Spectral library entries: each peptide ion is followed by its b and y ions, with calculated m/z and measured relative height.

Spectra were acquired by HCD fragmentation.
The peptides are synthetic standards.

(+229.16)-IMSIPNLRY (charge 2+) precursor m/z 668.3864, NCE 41
182.081 60 y1
338.182 160 y2
343.254 420 b1
451.266 110 y3
474.295 340 b2
561.327 999 b3
565.309 30 y4
577.849 40 b8²⁺
662.362 450 y5
674.411 709 b4
775.446 90 y6
862.478 160 y7
885.507 200 b6
993.519 300 y8

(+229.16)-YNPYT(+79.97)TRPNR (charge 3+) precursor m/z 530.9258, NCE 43
175.119 310 y1
193.611 20 y3²⁺
271.662 30 y4²⁺
289.162 20 y2
322.185 120 y5²⁺
386.215 310 y3
393.234 270 b1
507.276 999 b2
604.329 30 b3
643.363 10 y5
767.393 30 b4

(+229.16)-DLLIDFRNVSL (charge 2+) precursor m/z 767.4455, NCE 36
132.102 20 y1
219.134 50 y2
345.197 250 b1
458.281 190 b2
551.827 120 b7²⁺
571.365 290 b3
588.346 20 y5
608.848 90 b8²⁺
658.382 80 b9²⁺
684.449 180 b4
701.898 80 b10²⁺
735.415 999 y6
799.476 879 b5
850.442 60 y7
946.545 60 b6
963.526 90 y8
1076.610 110 y9
1189.694 150 y10

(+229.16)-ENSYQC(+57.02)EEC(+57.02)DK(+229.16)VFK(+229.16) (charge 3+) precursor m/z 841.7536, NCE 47
359.213 999 b1
376.276 609 y1
473.256 669 b2
490.339 90 y4²⁺
523.344 519 y2
560.288 779 b3
622.413 200 y3
723.351 300 b4
851.410 190 b5
979.670 30 y4
1011.440 40 b6
1140.483 40 b7
1269.526 40 b8
1544.583 30 b10

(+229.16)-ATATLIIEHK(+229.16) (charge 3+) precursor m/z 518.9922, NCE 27
257.171 454 y2²⁺
321.692 182 y3²⁺
376.276 454 y1
378.234 363 y4²⁺
434.776 91 y5²⁺
513.335 999 y2
574.340 182 b4
590.350 91 b9²⁺
642.377 454 y3
687.424 636 b5
755.461 182 y4
800.508 454 b6
1042.635 91 b8

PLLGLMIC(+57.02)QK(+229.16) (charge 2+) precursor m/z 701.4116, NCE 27
211.144 450 b2
324.228 380 b3
376.276 400 y1
381.250 350 b4
494.334 210 b5
504.334 220 y2
596.343 480 y8²⁺
625.374 440 b6
664.365 999 y3
738.458 360 b7
777.449 749 y4
908.490 759 y5
1078.595 410 y7